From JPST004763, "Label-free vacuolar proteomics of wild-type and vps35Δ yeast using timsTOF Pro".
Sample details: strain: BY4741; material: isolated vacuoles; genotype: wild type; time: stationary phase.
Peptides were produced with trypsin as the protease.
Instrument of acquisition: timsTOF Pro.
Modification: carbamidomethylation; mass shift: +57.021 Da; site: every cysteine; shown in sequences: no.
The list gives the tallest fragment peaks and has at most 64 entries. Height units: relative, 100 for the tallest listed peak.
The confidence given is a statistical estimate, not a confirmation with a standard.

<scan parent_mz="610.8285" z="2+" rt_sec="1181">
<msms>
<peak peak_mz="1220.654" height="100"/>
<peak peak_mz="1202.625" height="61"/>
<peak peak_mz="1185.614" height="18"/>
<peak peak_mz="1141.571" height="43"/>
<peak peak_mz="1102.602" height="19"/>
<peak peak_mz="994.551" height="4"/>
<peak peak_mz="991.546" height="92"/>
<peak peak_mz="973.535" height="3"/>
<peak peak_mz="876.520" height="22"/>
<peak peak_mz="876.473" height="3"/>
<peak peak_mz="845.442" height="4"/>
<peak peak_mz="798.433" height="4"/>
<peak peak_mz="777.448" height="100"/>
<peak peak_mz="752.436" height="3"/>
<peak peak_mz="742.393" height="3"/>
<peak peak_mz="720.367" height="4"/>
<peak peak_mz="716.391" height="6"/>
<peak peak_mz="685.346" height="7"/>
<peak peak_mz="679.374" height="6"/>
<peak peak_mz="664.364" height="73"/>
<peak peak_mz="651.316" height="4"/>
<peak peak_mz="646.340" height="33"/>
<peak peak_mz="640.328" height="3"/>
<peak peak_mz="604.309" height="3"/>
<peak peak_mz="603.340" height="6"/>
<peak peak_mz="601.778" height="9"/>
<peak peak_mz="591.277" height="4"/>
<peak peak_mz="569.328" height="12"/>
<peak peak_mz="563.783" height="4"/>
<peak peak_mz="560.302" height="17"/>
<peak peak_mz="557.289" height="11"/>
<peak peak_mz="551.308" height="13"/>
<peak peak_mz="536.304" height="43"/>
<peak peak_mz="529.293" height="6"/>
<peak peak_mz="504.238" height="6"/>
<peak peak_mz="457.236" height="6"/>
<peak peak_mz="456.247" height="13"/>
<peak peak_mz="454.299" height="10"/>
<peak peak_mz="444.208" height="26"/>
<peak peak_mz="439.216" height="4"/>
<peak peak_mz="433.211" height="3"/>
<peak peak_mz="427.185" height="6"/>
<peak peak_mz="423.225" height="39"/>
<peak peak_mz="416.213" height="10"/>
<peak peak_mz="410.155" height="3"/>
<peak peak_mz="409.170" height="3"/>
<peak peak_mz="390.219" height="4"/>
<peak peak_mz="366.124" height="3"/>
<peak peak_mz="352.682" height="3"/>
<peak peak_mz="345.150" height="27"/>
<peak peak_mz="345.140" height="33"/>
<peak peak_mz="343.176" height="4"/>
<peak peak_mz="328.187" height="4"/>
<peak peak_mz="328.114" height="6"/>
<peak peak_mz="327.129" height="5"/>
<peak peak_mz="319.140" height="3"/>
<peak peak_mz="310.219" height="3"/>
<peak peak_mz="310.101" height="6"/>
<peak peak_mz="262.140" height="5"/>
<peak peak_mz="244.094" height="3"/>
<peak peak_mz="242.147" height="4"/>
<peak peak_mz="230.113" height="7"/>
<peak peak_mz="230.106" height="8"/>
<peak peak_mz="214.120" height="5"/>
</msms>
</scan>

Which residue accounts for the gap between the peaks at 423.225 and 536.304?
A difference of 113.079 is observed; it matches leucine or isoleucine (L/I), residue mass 113.084.

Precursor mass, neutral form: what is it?
From (m/z − 1.00728) × 2 we get 1219.642 Da.

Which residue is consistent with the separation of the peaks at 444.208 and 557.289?
The gap is 113.081, which matches leucine or isoleucine (L/I), residue mass 113.084.

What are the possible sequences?
TQDVIQLFEK
How sure: almost certain

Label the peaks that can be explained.
| m/z | ion |
|---|---|
| 423.225 | y3 |
| 536.304 | y4 |
| 664.364 | y5 |
| 777.448 | y6 |
| 876.520 | y7 |
| 991.546 | y8 |
| 560.302 | y9++ |
| 230.113 | b2 |
| 345.140 | b3 |
| 444.208 | b4 |
| 557.289 | b5 |
| 685.346 | b6 |
| 798.433 | b7 |
| 973.535 | y8-H2O |
| 551.308 | y9-H2O++ |
| 327.129 | b3-H2O |
| 328.114 | b3-NH3 |
| 427.185 | b4-NH3 |
| 416.213 | a4 |
| 529.293 | a5 |
| 1220.654 | parent |
| 242.147 | internal-IQ |
| 244.094 | internal-QD |
| 328.187 | internal-DVI |
| 454.299 | internal-VIQL |
| 456.247 | internal-QDVI |

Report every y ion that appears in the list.
y3, y4, y5, y6, y7, y8 and y9.